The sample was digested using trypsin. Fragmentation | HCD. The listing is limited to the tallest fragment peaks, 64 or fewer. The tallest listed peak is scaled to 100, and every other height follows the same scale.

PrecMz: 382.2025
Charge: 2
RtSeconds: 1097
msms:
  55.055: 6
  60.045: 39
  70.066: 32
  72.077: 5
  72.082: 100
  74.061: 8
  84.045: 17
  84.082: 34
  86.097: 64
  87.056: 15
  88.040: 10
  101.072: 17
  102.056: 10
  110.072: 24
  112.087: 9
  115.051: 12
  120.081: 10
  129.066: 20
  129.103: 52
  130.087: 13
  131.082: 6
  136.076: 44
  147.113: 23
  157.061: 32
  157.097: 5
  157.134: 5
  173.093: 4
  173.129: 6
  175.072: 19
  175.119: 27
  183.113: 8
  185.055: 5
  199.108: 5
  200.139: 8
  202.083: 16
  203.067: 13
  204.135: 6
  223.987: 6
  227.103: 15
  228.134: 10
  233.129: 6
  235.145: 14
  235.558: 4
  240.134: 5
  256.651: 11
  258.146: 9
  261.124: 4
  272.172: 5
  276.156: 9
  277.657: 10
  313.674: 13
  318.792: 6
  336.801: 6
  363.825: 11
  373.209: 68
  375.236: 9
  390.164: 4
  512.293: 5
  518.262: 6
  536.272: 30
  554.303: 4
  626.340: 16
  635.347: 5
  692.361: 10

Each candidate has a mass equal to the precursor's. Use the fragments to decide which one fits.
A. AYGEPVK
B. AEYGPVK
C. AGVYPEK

The answer is C.

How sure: 0.99
Peak identities:
- 72.08: imm(V)
- 373.21: y3
- 129.10: y1-H2O
- 136.08: imm(Y)
- 84.08: imm(K-NH3)
- 70.07: imm(P)
- 536.27: y4
- 147.11: y1
- 129.07: b2
- 84.05: imm(E-H2O)
- 101.07: a2
- 130.09: y1-NH3
- 102.06: imm(E)
- 228.13: b3
- 692.36: y6
- 276.16: y2
- 258.15: y2-H2O
- 200.14: a3
- 518.26: y4-H2O
- 635.35: y5
- 390.16: YPE internal